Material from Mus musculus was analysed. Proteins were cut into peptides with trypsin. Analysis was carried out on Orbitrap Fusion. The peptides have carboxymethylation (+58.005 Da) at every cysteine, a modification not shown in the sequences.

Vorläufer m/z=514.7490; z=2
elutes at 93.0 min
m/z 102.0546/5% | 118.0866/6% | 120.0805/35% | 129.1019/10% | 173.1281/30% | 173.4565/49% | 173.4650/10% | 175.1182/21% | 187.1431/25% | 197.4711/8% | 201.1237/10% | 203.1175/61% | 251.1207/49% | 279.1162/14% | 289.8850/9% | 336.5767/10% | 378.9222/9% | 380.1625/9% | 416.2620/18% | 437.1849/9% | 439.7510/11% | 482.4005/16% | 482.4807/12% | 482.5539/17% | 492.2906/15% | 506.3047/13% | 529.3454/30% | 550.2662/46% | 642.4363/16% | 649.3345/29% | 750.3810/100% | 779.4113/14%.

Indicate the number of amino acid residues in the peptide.
Its length is 8 residues.

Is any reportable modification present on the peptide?
Nope.

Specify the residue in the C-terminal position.
R (arginine).

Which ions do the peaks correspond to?
| m/z | ion |
|---|---|
| 120.08 | imm(F) |
| 173.13 | TV-CO internal |
| 175.12 | y1 |
| 201.12 | TV internal |
| 251.12 | a2 |
| 279.12 | b2 |
| 380.16 | b3 |
| 437.18 | y3 |
| 550.27 | y4 |
| 649.33 | y5 |
| 750.38 | y6 |

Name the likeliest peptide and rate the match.
FMTVLCTR
Match confidence: very high, 99%

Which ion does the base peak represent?
The ion at m/z 750.3810 is y6, corresponding to the last 6 residues (TVLCTR), charge 1+.

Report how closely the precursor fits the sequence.
Taking 514.7488 as the calculated m/z, the error equals +0.4 ppm.

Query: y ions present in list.
y1, y3, y4, y5 and y6.